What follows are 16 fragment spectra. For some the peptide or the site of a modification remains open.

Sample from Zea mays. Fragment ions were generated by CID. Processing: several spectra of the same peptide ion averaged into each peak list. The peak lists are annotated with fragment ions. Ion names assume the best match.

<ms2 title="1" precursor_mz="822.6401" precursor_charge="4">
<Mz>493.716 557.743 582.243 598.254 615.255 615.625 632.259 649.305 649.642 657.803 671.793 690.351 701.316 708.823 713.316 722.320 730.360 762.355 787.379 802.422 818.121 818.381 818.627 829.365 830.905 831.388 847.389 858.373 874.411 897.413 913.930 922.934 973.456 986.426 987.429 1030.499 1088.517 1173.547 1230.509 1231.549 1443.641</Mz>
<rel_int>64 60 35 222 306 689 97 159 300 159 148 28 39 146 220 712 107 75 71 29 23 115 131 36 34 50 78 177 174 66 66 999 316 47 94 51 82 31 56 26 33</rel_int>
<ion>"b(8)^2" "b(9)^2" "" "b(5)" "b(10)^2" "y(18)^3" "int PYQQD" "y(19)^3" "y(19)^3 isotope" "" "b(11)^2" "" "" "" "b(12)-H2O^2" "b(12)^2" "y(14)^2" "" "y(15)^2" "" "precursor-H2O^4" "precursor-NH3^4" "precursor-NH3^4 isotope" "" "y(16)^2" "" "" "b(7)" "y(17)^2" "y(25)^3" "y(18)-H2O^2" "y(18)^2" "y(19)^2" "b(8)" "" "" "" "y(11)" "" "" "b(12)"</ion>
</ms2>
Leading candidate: DMHTIPYQQDITPSSNTGKPPFQGAQDASR
P(correct): 90%

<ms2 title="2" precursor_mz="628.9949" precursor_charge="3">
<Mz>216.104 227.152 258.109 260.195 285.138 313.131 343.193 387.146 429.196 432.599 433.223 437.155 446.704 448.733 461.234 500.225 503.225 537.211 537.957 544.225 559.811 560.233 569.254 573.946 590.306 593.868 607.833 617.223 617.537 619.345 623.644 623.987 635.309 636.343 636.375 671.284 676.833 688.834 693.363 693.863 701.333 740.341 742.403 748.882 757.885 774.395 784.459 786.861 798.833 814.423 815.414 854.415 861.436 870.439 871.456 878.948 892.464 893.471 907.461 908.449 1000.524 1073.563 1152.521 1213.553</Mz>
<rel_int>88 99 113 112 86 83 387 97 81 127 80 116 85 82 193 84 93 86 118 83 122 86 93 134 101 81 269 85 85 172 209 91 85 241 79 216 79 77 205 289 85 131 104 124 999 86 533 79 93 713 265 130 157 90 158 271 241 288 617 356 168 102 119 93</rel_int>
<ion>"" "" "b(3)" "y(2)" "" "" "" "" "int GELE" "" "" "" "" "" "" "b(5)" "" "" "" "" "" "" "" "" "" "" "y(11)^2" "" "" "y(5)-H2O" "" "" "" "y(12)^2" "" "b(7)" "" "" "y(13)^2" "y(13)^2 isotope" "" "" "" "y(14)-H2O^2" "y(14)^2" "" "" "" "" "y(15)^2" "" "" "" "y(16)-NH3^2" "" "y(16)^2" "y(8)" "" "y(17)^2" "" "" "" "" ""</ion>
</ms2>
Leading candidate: AGELENGPPKPASEFTIK
P(correct): 99%

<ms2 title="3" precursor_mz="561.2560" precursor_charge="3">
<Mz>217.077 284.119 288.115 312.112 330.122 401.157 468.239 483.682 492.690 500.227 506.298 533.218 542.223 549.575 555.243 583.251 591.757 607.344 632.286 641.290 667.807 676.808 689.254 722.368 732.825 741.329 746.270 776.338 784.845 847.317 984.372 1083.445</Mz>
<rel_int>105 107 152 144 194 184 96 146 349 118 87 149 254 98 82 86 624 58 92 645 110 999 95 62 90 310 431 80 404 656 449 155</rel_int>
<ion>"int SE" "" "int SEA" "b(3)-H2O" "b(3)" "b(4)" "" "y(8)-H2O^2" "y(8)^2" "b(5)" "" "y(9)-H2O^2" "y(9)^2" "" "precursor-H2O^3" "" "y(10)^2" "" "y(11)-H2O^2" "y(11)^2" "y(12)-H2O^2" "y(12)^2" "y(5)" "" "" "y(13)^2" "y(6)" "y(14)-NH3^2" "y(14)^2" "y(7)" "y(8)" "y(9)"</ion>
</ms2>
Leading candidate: [Acetyl]-ASEAVVVHTGGC[Carbamidomethyl]HC[Carbamidomethyl]R
P(correct): 99%

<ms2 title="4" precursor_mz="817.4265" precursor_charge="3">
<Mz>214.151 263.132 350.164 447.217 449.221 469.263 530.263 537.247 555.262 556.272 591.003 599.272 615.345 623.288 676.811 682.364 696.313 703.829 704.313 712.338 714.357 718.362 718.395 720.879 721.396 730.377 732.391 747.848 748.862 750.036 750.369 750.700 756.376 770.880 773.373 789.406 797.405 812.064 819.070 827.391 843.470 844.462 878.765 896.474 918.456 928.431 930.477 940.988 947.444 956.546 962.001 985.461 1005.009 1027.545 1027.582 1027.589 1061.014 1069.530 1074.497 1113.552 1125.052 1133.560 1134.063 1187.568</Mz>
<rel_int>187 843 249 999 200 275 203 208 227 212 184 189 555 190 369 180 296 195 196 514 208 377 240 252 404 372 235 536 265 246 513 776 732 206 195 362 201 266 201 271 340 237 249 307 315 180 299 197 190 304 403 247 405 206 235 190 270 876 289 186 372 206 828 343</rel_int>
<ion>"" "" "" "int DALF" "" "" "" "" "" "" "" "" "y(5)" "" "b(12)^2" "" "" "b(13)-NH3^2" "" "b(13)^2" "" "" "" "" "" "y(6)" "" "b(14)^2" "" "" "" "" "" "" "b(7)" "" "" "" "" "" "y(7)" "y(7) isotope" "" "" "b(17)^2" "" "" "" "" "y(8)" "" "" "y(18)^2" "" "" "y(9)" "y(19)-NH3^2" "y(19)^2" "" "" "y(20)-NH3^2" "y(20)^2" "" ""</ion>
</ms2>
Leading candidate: AIQESMLTHHFGAAIIDALFHK
P(correct): 90%

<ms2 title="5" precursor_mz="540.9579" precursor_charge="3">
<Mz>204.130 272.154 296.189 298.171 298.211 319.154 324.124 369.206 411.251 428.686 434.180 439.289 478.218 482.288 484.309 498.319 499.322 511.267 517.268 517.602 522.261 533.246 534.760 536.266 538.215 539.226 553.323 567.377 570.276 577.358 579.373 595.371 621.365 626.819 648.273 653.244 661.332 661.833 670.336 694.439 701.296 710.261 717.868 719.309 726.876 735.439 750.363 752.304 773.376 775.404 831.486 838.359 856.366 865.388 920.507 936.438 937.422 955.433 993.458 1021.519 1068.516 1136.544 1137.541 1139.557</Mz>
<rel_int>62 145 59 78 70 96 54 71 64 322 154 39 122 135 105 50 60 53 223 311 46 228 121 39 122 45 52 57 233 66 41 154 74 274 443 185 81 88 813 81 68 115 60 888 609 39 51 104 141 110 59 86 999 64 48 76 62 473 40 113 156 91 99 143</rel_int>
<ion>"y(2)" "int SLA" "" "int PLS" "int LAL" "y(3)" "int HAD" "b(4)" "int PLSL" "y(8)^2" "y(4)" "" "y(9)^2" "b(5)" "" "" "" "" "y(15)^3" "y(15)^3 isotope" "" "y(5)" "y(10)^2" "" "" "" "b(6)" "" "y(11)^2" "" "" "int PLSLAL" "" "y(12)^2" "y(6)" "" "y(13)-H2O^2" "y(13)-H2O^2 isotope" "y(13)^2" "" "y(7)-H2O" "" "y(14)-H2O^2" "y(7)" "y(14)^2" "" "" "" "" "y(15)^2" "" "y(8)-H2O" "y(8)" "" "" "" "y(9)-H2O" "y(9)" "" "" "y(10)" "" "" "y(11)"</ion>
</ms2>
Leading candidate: APLSLALVHADVDDGK
P(correct): 99%

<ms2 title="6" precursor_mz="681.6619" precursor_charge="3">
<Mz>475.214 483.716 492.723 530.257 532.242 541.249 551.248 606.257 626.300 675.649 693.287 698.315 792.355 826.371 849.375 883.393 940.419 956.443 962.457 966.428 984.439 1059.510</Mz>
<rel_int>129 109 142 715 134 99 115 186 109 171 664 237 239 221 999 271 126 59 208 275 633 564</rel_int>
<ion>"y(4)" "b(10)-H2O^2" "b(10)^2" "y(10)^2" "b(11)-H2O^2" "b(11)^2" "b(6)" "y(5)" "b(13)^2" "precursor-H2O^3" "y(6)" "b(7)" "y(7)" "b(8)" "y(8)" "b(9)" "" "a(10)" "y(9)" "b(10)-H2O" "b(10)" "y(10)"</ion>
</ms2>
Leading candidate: ALHGGN[Deamidated]FQGTPIGVSMDNAR
P(correct): 98%

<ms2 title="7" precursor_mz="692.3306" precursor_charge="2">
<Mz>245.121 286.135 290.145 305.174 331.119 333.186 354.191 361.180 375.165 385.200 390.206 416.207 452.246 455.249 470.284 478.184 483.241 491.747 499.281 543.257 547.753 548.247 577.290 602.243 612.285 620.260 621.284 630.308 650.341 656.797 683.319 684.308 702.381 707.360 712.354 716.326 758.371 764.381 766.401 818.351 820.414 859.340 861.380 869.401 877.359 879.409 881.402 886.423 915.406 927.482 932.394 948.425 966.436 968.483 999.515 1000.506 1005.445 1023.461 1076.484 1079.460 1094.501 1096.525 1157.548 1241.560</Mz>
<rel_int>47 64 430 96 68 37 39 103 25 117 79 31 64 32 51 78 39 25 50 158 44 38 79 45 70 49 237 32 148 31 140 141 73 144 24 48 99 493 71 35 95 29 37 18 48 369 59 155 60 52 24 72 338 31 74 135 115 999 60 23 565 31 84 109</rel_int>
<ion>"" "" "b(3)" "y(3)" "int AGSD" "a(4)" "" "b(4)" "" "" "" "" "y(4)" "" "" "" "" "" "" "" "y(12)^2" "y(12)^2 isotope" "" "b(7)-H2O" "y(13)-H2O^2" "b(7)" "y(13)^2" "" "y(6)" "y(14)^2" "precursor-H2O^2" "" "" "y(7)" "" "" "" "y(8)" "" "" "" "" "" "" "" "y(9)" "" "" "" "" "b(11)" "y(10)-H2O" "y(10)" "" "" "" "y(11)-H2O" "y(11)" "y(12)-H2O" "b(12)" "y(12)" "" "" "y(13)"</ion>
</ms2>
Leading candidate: AAFAGSDGGPTFGTK
P(correct): 99%

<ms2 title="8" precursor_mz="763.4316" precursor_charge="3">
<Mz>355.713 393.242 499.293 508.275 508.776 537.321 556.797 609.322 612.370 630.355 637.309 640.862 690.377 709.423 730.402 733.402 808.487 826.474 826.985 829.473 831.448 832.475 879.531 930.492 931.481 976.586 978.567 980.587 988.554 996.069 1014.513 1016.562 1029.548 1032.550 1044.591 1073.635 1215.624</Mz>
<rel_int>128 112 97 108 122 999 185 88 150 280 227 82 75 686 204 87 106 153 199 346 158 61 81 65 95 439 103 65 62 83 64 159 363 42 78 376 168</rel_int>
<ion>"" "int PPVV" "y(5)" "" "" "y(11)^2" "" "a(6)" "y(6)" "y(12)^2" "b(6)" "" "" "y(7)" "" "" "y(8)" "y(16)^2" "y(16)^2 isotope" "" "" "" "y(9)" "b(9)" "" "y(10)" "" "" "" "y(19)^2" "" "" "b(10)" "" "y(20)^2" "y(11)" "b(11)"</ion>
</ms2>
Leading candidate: AEPPELPPVVWPPAVPIGGPIR
P(correct): 99%

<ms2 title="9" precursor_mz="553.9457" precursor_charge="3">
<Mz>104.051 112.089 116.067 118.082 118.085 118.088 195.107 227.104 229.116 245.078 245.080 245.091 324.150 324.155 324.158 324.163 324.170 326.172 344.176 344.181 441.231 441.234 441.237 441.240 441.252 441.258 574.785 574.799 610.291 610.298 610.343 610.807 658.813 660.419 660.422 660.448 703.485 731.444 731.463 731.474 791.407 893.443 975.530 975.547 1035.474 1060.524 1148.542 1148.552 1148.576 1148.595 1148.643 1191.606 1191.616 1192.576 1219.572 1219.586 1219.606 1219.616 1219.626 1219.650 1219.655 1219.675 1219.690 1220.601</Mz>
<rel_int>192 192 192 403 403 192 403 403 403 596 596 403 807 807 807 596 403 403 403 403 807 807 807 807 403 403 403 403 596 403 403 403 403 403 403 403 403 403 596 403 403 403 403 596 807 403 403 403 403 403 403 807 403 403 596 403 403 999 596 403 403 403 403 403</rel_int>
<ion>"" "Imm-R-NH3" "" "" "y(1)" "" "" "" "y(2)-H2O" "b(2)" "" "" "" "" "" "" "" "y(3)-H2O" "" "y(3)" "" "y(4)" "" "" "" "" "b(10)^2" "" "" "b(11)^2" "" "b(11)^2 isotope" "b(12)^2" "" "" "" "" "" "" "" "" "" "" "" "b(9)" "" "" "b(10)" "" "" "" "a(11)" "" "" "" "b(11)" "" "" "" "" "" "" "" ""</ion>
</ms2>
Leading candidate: DEDEPRPPVLAPPEV
P(correct): 90%

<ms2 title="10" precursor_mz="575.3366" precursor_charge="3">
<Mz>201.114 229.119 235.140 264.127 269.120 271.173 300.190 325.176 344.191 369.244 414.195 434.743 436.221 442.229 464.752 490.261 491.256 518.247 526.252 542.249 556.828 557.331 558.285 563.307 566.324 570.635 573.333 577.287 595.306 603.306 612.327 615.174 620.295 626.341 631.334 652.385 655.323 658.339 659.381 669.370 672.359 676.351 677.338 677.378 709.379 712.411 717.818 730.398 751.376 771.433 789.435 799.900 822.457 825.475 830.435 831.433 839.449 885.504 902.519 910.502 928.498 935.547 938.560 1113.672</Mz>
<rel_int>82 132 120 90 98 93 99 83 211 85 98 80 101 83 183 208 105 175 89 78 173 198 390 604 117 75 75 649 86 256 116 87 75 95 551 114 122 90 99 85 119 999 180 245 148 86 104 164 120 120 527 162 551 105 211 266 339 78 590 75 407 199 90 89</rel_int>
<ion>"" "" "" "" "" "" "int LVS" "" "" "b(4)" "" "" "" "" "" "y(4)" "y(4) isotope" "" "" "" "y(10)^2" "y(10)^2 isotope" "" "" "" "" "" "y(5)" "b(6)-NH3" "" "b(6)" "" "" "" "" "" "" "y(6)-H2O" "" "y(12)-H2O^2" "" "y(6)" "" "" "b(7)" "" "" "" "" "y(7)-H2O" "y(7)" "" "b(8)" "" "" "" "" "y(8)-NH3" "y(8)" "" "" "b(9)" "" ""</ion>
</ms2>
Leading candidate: ALALQDPILLVSSVER
P(correct): 99%

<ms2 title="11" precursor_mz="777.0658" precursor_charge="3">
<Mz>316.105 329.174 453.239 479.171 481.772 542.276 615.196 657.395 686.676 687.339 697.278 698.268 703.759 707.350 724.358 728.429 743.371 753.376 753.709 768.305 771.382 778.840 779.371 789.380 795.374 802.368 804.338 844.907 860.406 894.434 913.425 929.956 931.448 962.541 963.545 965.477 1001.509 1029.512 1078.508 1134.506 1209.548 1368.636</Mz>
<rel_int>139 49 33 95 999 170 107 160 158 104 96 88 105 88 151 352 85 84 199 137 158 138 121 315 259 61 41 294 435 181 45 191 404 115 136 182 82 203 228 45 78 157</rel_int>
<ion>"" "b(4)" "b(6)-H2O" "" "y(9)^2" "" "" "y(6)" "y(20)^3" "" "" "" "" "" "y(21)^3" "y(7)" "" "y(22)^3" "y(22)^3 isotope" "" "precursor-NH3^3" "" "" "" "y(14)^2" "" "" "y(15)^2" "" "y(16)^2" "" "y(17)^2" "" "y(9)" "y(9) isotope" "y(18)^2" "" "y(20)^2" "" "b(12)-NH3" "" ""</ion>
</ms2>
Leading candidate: ASLGAAAVVHC[Carbamidomethyl]NTDPHAQAAIVR
P(correct): 90%

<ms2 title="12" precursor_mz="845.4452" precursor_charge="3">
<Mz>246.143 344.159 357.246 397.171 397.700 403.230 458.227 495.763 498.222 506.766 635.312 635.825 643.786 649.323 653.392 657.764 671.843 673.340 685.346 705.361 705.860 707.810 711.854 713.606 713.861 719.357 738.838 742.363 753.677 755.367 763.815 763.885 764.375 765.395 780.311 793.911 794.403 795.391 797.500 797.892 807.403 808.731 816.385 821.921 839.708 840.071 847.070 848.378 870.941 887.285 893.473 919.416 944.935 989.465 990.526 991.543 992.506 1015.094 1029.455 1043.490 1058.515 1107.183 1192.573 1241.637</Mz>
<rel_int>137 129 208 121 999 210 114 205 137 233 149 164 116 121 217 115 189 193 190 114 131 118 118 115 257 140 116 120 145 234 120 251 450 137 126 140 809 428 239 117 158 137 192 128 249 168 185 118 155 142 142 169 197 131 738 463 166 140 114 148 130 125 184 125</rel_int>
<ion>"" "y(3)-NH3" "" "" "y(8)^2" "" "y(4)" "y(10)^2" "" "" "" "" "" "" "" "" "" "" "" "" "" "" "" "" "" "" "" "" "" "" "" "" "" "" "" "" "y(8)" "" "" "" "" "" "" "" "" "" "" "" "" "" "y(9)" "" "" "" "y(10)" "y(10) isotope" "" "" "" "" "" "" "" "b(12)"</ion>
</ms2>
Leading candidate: ASLINSLQNATQTTTPVPPAAPDAR
P(correct): 60%
Next best: something else (40%)

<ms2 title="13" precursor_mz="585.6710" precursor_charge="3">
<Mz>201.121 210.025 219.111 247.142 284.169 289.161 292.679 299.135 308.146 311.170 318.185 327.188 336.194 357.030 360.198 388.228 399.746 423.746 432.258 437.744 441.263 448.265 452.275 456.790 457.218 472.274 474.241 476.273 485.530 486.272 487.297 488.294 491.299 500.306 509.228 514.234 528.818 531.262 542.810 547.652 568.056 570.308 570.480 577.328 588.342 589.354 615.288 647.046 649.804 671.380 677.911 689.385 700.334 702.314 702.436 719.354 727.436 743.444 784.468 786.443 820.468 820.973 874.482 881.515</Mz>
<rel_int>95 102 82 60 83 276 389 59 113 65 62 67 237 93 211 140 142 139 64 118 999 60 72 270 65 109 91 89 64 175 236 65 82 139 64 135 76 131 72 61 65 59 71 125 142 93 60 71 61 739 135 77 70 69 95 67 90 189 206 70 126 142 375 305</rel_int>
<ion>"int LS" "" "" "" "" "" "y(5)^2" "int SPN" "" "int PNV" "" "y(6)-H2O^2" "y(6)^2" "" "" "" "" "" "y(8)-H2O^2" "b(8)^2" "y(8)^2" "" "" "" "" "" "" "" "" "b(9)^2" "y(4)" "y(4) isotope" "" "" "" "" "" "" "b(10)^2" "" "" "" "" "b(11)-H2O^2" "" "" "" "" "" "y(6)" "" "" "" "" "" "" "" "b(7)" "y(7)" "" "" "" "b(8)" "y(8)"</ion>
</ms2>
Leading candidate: APLKLYGMPLSPNVVR
P(correct): 90%

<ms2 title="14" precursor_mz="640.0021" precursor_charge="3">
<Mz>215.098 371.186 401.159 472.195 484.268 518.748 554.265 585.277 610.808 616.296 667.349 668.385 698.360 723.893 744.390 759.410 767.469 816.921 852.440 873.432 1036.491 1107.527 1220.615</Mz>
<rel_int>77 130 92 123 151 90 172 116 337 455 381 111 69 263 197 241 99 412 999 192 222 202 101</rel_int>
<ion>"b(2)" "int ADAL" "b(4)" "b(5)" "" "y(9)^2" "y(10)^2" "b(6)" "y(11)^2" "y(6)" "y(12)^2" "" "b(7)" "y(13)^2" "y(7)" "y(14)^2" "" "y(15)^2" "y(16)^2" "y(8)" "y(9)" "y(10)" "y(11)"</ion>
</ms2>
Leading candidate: DVADALLLAYEKPEASGR
P(correct): 99%

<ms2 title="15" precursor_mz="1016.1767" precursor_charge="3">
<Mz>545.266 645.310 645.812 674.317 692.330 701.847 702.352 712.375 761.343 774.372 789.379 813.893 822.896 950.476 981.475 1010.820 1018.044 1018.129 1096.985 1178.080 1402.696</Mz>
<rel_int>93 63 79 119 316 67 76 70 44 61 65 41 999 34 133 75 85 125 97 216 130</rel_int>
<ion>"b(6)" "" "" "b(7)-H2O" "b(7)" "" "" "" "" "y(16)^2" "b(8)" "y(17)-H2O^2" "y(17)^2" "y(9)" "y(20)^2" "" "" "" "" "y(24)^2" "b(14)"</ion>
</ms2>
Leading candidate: ASFPAAFPPQAGFIPPPSAGTSSEVNTSVSK
P(correct): 60%
Next best: something else (40%)

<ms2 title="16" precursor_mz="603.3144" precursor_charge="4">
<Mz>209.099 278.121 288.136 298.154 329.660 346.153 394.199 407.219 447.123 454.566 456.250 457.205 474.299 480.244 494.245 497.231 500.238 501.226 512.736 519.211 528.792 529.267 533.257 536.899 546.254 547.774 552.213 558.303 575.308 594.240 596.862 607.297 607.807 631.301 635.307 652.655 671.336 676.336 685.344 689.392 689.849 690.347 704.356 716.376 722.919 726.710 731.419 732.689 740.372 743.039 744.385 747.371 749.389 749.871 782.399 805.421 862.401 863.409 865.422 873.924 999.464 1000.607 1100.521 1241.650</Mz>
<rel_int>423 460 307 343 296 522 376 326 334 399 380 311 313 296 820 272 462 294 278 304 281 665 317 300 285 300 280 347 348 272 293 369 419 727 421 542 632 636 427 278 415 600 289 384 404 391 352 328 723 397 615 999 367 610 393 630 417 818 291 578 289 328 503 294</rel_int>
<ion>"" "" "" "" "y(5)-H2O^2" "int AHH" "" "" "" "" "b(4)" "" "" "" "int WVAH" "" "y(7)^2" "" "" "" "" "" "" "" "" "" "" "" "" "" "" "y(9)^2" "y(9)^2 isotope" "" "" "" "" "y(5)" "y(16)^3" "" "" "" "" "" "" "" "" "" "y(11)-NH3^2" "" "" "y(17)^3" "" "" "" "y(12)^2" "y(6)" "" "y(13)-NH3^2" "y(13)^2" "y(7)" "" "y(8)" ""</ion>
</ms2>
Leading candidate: AVWVAHHLPWLTHWWNTQK
P(correct): 99%